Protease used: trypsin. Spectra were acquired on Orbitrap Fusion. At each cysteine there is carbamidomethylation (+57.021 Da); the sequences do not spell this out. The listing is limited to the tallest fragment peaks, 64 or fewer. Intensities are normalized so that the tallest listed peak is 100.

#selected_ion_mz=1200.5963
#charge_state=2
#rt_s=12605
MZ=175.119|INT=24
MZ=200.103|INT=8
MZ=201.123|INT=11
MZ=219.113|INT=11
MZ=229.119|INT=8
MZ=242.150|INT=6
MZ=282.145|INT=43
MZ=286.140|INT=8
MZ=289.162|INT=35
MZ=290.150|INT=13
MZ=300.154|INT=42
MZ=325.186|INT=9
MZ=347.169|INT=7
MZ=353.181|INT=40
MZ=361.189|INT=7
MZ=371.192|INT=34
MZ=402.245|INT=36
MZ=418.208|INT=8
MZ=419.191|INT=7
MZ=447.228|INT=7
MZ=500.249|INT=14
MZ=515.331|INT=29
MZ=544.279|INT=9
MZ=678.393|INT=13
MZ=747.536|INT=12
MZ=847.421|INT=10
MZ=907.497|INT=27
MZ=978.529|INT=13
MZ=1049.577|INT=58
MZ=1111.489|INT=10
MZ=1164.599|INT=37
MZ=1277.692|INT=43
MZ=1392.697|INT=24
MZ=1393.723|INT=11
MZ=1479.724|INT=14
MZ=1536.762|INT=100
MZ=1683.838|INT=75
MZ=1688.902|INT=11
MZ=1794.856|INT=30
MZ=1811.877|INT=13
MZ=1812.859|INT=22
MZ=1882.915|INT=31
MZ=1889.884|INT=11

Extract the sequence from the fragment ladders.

Precursor record: m/z 1200.5963 | charge 2+ | neutral mass 2399.178 Da.

y-ion series, C-terminus onward, starting at 19.018 (water plus a proton):
y1 175.119: +156.101 = R
y2 289.162: +114.043 = N
y3 402.245: +113.083 = L/I
y4 515.331: +113.086 = L/I
y5 678.393: +163.062 = Y
y7 907.497: +229.104 = a gap consistent with Q + T
y8 978.529: +71.032 = A
y9 1049.577: +71.048 = A
y10 1164.599: +115.022 = D
y11 1277.692: +113.093 = L/I
y? 1536.762: +259.070 = a gap (residues unknown)
y? 1683.838: +147.076 = F
y? 1811.877: +128.039 = Q
y? 1882.915: +71.038 = A
Last y -> MH+ (whole peptide): 517.27 = a gap (residues unknown)

We read the b series from the N-terminus, starting from a proton (1.007):
b2 229.119: +228.112 = a gap consistent with D + L/I, or E + V, or M + P
b3 300.154: +71.035 = A
b4 371.192: +71.038 = A

Between the cleavages of b 371.192 and y 1882.915, by the precursor mass: 147.09 = F

From these steps alone: <gap 228.112>AAFAQF<gap 259.070>LDAA<gap 229.104>YLLNR. Mass does not tell L from I, so L stands for either.

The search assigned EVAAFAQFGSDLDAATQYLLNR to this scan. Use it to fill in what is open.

- EV: calculated 228.111, observed 228.112
- GSD: calculated 259.080, observed 259.070
- TQ: calculated 229.106, observed 229.104
Its calculated mass is 2399.176 Da, and the precursor gives 2399.178.

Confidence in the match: 0.99
Peaks accounted for: 175.12 y1, 289.16 y2, 402.25 y3, 515.33 y4, 678.39 y5, 907.50 y7, 978.53 y8, 1049.58 y9, 1164.60 y10, 1277.69 y11, 1392.70 y12, 1479.72 y13, 1536.76 y14, 1683.84 y15, 1811.88 y16, 1882.92 y17, 229.12 b2, 300.15 b3, 371.19 b4, 1794.86 y16-NH3, 282.15 b3-H2O, 353.18 b4-H2O, 500.25 b5-H2O, 201.12 a2, 200.10 int. AQ, 219.11 int. AF, 242.15 int. VAA, 290.15 int. AAF, 347.17 int. FAQ, 361.19 int. AAFA, 418.21 int. AFAQ